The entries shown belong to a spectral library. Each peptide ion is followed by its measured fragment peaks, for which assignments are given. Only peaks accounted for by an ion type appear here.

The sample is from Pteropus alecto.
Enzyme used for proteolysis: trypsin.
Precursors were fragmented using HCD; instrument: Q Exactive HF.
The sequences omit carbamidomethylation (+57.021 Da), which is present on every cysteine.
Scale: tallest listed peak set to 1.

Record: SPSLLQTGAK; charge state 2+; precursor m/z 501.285
(101.071 0.198) <immonium Q>
(129.103 1.000) <y1-H2O>
(130.086 0.294) <y1-NH3>
(147.113 0.468) <y1>
(157.097 0.769) <a2>
(167.081 0.107) <b2-H2O>
(185.092 0.573) <b2>
(200.139 0.189) <y2-H2O>
(201.123 0.072) <y2-NH3>
(218.149 0.088) <y2>
(254.113 0.203) <b3-H2O>
(272.125 0.154) <b3>
(275.171 0.091) <y3>
(376.219 0.207) <y4>
(448.767 0.061) <y9-H2O^2>
(457.771 0.151) <y9^2>
(486.269 0.068) <y5-H2O>
(487.257 0.120) <y5-NH3>
(504.274 0.097) <y5>
(617.364 0.387) <y6>
(730.444 0.199) <y7>
(817.478 0.496) <y8>
Probability: 99%

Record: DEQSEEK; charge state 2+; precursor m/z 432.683
(101.071 0.184) <immonium Q>
(101.108 0.013) <immonium K>
(102.055 0.288) <immonium E>
(129.102 0.354) <y1-H2O>
(130.086 0.209) <y1-NH3>
(147.113 0.459) <y1>
(198.088 0.055) <int. QS-H2O>
(216.098 0.029) <int. QS>
(217.082 1.000) <a2>
(227.065 0.027) <b2-H2O>
(241.081 0.050) <int. EE-H2O>
(245.077 0.271) <b2>
(258.145 0.512) <y2-H2O>
(259.093 0.030) <int. EE>
(276.155 0.286) <y2>
(301.641 0.063) <y5-H2O^2>
(328.115 0.037) <int. SEE-H2O>
(345.139 0.039) <a3>
(346.125 0.024) <int. SEE>
(355.123 0.027) <b3-H2O>
(373.134 0.022) <b3>
(387.188 0.137) <y3-H2O>
(405.197 0.040) <y3>
(492.230 0.344) <y4>
(602.279 0.154) <y5-H2O>
(603.263 0.359) <y5-NH3>
(620.288 0.179) <y5>
(731.321 0.037) <y6-H2O>
(749.326 0.016) <y6>
Probability: 99%

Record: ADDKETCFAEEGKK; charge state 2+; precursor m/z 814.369
(101.108 0.016) <immonium K>
(102.056 0.019) <immonium E>
(120.081 0.048) <immonium F>
(129.103 1.000) <y1-H2O>
(130.087 0.094) <y1-NH3>
(133.044 0.017) <immonium C(cam)>
(147.113 0.174) <y1>
(159.077 0.039) <a2>
(186.124 0.204) <int. GK>
(187.072 0.070) <b2>
(201.086 0.029) <int. AE>
(240.134 0.034) <int. KE-H2O>
(244.129 0.168) <int. DK>
(258.146 0.017) <int. KE>
(259.093 0.016) <int. EE>
(262.087 0.029) <int. TC>
(275.207 0.043) <y2>
(280.111 0.014) <int. CF-CO>
(297.155 0.032) <int. EGK-H2O>
(302.099 0.051) <b3>
(308.106 0.017) <int. CF>
(314.217 0.014) <y3-H2O>
(315.168 0.035) <int. EGK>
(332.230 0.138) <y3>
(355.163 0.028) <int. DKE-H2O>
(359.157 0.024) <int. DDK>
(373.173 0.039) <int. DKE>
(379.145 0.023) <int. CFA>
(409.155 0.022) <int. TCF>
(412.182 0.035) <b4-H2O>
(430.193 0.052) <b4>
(443.262 0.043) <y4-H2O>
(461.273 0.139) <y4>
(480.191 0.021) <int. TCFA>
(541.227 0.095) <b5-H2O>
(559.237 0.142) <b5>
(572.306 0.019) <y5-H2O>
(590.316 0.065) <y5>
(642.275 0.024) <b6-H2O>
(643.341 0.013) <y6-H2O>
(655.315 0.020) <y11-NH3^2>
(660.285 0.043) <b6>
(661.359 0.088) <y6>
(663.821 0.095) <y11^2>
(712.330 0.041) <y12-H2O^2>
(721.336 0.137) <y12^2>
(778.842 0.029) <y13^2>
(805.361 0.051) <precursor-H2O^2>
(805.861 0.059) <precursor-NH3^2>
(808.422 0.088) <y7>
(820.314 0.024) <b7>
(951.433 0.017) <y8-NH3>
(967.383 0.020) <b8>
(968.451 0.141) <y8>
(1051.487 0.033) <y9-H2O>
(1069.499 0.298) <y9>
(1149.448 0.014) <b10-H2O>
(1167.471 0.027) <b10>
(1180.528 0.061) <y10-H2O>
(1198.542 0.236) <y10>
(1296.507 0.023) <b11>
(1353.518 0.014) <b12>
(1481.613 0.014) <b13>
Probability: 99%

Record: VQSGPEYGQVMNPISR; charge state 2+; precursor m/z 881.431
(101.071 0.063) <immonium Q>
(127.086 0.044) <int. GP-CO>
(136.076 0.118) <immonium Y>
(155.081 0.103) <int. GP>
(175.119 0.185) <y1>
(186.087 0.030) <int. GQ>
(198.088 0.069) <int. QS-H2O>
(199.108 0.115) <int. PE-CO>
(200.139 0.055) <a2>
(211.107 0.288) <b2-NH3>
(216.098 0.107) <int. QS>
(224.104 0.032) <int. SGP-H2O>
(227.103 0.411) <int. PE>
(228.134 0.524) <b2>
(242.113 0.091) <int. SGP>
(245.123 0.032) <y2-NH3>
(255.109 0.033) <int. QSG-H2O>
(262.151 0.251) <y2>
(273.120 0.033) <int. QSG>
(284.124 0.170) <int. GPE>
(285.156 0.045) <int. GQV>
(297.154 0.039) <b3-H2O>
(315.167 0.094) <b3>
(325.187 0.042) <int. NPI>
(349.151 0.067) <int. YGQ>
(354.177 0.044) <b4-H2O>
(371.156 0.138) <int. SGPE>
(375.234 0.043) <y3>
(390.167 0.121) <int. PEY>
(447.188 0.036) <int. GPEY>
(455.262 0.060) <y4-NH3>
(472.288 0.615) <y4>
(569.302 0.049) <y5-NH3>
(575.250 0.043) <int. PEYGQ>
(580.268 0.034) <b6-H2O>
(586.331 0.288) <y5>
(695.838 0.112) <y12^2>
(717.371 0.436) <y6>
(724.358 0.038) <y13^2>
(800.352 0.057) <b8-H2O>
(816.440 0.381) <y7>
(822.888 0.063) <y15-H2O^2>
(927.464 0.034) <y8-NH3>
(944.501 0.189) <y8>
(984.488 0.055) <y9-NH3>
(1001.519 1.000) <y9>
(1147.558 0.029) <y10-NH3>
(1164.582 0.482) <y10>
(1390.678 0.263) <y12>
(1447.704 0.181) <y13>
(1534.732 0.430) <y14>
Probability: 99%

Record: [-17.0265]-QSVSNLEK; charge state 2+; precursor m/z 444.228
(101.071 0.227) <immonium Q>
(102.055 0.120) <immonium E>
(129.103 0.888) <y1-H2O>
(130.086 0.573) <y1-NH3>
(147.113 0.938) <y1>
(171.077 0.262) <a2>
(181.061 0.090) <b2-H2O>
(199.072 0.181) <b2>
(258.145 0.552) <y2-H2O>
(270.144 0.160) <a3>
(276.155 0.438) <y2>
(280.129 0.155) <b3-H2O>
(298.140 0.163) <b3>
(315.166 0.203) <int. SNL>
(357.178 0.084) <a4>
(367.163 0.089) <b4-H2O>
(385.172 0.071) <b4>
(389.240 0.282) <y3>
(503.284 0.231) <y4>
(572.302 0.073) <y5-H2O>
(573.294 0.088) <y5-NH3>
(590.315 1.000) <y5>
(612.299 0.100) <b6>
(689.383 0.110) <y6>
Probability: 99%